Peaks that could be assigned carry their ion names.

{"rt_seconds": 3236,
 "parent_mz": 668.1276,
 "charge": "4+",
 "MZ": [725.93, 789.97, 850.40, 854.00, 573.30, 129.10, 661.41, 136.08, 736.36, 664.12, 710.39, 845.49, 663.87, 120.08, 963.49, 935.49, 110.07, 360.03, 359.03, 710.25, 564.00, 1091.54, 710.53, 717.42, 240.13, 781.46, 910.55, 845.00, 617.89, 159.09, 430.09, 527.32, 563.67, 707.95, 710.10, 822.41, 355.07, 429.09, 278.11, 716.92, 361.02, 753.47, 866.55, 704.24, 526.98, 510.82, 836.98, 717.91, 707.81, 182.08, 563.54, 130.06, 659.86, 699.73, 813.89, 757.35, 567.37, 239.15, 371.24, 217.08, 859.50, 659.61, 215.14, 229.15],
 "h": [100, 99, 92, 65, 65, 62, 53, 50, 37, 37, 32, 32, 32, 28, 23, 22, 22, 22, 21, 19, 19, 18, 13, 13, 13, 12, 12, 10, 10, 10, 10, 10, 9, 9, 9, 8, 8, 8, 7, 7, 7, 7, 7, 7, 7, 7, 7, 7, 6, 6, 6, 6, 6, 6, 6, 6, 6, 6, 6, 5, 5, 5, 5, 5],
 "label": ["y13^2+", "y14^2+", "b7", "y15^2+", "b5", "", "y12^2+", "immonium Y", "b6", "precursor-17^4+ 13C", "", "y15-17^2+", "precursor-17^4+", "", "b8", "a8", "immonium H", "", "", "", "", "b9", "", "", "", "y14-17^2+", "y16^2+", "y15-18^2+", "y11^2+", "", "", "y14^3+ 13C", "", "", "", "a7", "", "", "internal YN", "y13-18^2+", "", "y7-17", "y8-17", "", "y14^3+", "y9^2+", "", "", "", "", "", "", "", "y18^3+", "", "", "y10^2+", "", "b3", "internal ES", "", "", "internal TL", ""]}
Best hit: RTLSDYNIQKESTLHLVLRLRGG
Confidence in the match: near certain, 99%
Not ruled out: nothing close
Elemental formula: C116H197N37O35
Precursor mass error: +1.5 ppm
Share of listed intensity explained: 69%
Bond coverage: 11 of 22
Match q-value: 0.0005
Neutral mass: 2668.481 Da
Stretches of unproven order: R1-L3, S4-D5, H15-G23

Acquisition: In terms of species, the sample is from Homo sapiens. These peptides were analyzed without prior protease digestion. Instrument used: LTQ Orbitrap. Fragmentation used: HCD.